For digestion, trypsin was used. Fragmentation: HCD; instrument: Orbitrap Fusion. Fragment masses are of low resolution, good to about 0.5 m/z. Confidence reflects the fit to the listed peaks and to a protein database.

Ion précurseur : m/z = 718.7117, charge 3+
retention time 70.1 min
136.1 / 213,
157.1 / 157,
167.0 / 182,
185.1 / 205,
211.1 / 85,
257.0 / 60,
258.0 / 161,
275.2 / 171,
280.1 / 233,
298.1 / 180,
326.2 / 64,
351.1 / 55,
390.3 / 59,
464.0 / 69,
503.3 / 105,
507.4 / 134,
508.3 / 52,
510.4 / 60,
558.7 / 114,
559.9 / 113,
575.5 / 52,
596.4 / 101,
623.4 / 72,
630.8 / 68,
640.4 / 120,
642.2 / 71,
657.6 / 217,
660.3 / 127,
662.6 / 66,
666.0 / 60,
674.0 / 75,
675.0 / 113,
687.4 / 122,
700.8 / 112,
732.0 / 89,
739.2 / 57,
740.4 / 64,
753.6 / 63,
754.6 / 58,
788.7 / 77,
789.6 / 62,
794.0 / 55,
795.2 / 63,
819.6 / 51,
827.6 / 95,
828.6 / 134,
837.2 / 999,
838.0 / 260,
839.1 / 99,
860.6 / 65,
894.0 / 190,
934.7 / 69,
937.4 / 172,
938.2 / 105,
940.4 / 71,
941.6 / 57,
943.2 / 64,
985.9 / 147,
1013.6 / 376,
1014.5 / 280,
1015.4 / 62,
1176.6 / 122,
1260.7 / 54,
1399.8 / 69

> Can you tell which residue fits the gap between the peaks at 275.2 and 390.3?
Measured gap 115.1 versus residue mass 115.0: a match to aspartate (D).

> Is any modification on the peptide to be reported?
No, none to report.

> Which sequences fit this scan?
LAPSLPLDGNYPYLHLDQK
Reliability: 99%

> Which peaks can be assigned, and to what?
y2 (275.2), y3 (390.3), y4 (503.3), y5 (640.4), y6 (753.6), y8 (1013.6), y8++ (507.4), y9 (1176.6), y12++ (732.0), y13++ (788.7), y14++ (837.2), y16++ (937.4), y17++ (985.9), y17+++ (657.6), b2 (185.1), b17++ (940.4), y5-NH3 (623.4), b4-H2O (351.1), a2 (157.1), imm Y (136.1), y8 M+1 (1014.5)